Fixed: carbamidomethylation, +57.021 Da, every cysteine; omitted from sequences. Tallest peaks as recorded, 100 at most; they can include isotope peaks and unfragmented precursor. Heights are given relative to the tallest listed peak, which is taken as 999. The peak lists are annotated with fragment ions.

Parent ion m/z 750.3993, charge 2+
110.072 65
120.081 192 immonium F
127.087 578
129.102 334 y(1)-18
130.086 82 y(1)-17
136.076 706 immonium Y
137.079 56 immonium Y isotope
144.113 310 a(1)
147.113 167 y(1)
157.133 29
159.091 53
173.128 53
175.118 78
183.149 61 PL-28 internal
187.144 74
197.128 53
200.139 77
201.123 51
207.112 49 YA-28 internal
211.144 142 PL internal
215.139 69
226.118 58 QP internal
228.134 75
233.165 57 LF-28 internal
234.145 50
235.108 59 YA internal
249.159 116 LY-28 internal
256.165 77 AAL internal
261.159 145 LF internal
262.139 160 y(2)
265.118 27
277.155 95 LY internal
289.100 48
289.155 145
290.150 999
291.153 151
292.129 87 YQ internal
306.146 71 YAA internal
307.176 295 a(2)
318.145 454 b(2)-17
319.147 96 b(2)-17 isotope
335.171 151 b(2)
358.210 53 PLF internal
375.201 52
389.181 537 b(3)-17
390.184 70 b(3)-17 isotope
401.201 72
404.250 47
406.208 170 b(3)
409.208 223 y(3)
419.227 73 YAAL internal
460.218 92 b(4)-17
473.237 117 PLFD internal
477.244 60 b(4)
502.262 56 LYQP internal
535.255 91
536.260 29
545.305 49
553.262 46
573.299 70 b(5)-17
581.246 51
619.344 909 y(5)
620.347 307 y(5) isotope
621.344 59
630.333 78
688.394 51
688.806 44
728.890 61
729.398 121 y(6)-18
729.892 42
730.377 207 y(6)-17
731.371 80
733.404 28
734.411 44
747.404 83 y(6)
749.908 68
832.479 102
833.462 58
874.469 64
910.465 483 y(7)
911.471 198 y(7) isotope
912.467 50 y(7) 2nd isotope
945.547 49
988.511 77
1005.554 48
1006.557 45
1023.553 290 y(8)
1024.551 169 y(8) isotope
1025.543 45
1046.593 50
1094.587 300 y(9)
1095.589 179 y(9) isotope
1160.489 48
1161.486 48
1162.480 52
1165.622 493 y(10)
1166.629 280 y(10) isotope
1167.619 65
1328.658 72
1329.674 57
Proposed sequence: [+43.0058]-KYAALYQPLFDK, 0.90 / K[+43.0058]YAALYQPLFDK, 0.10
Modifications: carbamylation on the N-terminus; Chemical formula: C72H106N16O19; Mass error: +1.4 ppm; Explained intensity: 68%; Bonds covered: 9 of 11; From protein: Nucleosome assembly protein 1-like 4 (NAP1L4, Q99733); Location: 94-105; Residues the ladder does not order: K1-Y2, P8-L9

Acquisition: Biological source: Homo sapiens. Conditions of this sample: strain: LoVo. Enzymatic digestion was performed using trypsin. Fragmentation technique: HCD.